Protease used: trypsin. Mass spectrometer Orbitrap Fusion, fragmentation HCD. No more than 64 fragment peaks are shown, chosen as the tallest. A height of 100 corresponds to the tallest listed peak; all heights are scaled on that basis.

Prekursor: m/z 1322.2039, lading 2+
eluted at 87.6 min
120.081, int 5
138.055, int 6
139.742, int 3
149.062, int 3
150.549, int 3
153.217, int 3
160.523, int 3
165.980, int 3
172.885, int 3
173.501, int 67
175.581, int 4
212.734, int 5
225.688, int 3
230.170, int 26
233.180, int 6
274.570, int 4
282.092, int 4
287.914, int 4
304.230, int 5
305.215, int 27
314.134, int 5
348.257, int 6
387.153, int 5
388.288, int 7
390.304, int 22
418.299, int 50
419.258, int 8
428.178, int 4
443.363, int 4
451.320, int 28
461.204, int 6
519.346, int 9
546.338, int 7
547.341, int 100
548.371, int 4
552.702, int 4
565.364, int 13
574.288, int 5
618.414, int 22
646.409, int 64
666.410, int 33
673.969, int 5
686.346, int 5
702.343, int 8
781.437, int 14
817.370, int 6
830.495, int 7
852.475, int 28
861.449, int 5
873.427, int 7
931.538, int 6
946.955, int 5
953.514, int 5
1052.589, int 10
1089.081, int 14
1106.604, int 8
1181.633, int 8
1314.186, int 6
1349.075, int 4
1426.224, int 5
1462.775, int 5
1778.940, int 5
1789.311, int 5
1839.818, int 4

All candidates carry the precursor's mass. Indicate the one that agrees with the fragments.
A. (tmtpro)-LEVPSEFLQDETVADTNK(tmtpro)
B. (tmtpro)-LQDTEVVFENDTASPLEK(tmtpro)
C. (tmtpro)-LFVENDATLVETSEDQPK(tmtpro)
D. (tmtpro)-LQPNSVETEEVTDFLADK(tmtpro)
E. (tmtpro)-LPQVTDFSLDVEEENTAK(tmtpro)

(A)

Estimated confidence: almost certain, 99%
Matched peaks: imm. F (120.081), intact tag (305.215), int PSE (314.134), a1 (390.304), b1 (418.299), y1 (451.320), int PSEF (461.204), a2 (519.346), b2 (547.341), y2 (565.364), int PSEFL (574.288), a3 (618.414), b3 (646.409), y3 (666.410), int PSEFLQ (702.343), y4 (781.437), b5 (830.495), y5 (852.475), y7 (1052.589), b7 (1106.604), y8 (1181.633), b10 (1462.775)